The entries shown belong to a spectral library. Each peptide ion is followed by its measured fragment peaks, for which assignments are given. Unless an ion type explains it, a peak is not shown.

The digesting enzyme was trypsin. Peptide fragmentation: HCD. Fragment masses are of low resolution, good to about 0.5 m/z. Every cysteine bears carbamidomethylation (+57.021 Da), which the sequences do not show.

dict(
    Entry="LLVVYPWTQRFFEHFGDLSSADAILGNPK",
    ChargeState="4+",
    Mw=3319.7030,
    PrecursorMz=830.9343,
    peak_list=[(199.23, 1.000, "a2"), (226.23, 0.122, "y2-H2O"), (227.21, 0.764, "b2"), (244.23, 0.458, "y2"), (326.27, 0.208, "b3"), (358.28, 0.082, "y3"), (398.28, 0.084, "y4-NH3"), (415.31, 0.254, "y4"), (416.31, 0.084, "y4 13C"), (528.45, 0.299, "y5"), (529.43, 0.093, "y5 13C"), (712.55, 0.116, "y7"), (827.60, 0.085, "y8"), (898.65, 0.080, "y9"), (912.19, 0.091, "y24^3"), (985.78, 0.100, "y10"), (1072.77, 0.199, "y11 or a9"), (1185.88, 0.129, "y12"), (1357.89, 0.111, "y14")]
)
Confidence: secure

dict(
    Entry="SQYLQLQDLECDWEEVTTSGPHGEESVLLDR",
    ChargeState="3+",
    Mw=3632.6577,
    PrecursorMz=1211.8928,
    peak_list=[(175.20, 0.302, "y1"), (216.12, 0.749, "b2"), (361.36, 0.172, "b3-H2O"), (379.19, 1.000, "b3"), (380.01, 0.168, "b3 13C"), (492.27, 0.210, "b4"), (498.30, 0.200, "y4-H2O"), (516.37, 0.299, "y4"), (620.40, 0.209, "b5"), (702.42, 0.203, "y6"), (831.57, 0.204, "y7"), (849.11, 0.188, "y16^2"), (960.65, 0.201, "y8"), (1017.68, 0.327, "y9"), (1018.64, 0.207, "y9 13C"), (1251.86, 0.166, "y11"), (1395.85, 0.268, "y13"), (1396.80, 0.196, "y13 13C"), (1496.93, 0.398, "y14"), (1598.01, 0.558, "y15"), (1599.02, 0.355, "y15 13C")]
)
Confidence: secure

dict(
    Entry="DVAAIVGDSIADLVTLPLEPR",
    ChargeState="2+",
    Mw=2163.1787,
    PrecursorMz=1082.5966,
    peak_list=[(215.18, 0.143, "b2"), (254.31, 0.107, "y2-H2O"), (272.17, 0.599, "y2"), (286.19, 0.325, "b3"), (357.22, 0.386, "b4"), (470.36, 0.306, "b5"), (611.38, 1.000, "y5"), (825.54, 0.161, "y7"), (924.55, 0.205, "y8"), (1037.79, 0.196, "y9"), (1152.77, 0.093, "y10"), (1223.90, 0.417, "y11"), (1224.84, 0.182, "y11 13C")]
)
Confidence: secure

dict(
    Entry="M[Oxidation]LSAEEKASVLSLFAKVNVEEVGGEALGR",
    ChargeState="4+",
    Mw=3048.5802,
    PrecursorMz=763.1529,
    peak_list=[(232.18, 0.161, "y2"), (233.17, 0.761, "a2"), (261.14, 0.333, "b2"), (348.22, 0.250, "b3"), (416.36, 0.411, "y4"), (419.28, 0.120, "b4"), (545.42, 0.163, "y5"), (559.36, 0.136, "y16^3"), (602.43, 0.553, "y6"), (603.36, 0.147, "y6 13C"), (659.44, 1.000, "y7"), (660.46, 0.317, "y7 13C"), (758.51, 0.524, "y8"), (759.54, 0.291, "y8 13C"), (838.09, 0.107, "y16^2"), (887.55, 0.221, "y9"), (963.67, 0.129, "b9"), (1016.74, 0.431, "y10"), (1115.74, 0.177, "y11"), (1116.72, 0.110, "y11 13C"), (1229.80, 0.512, "y12"), (1230.82, 0.415, "y12 13C"), (1328.89, 0.186, "y13"), (1329.89, 0.140, "y13 13C")]
)
Confidence: secure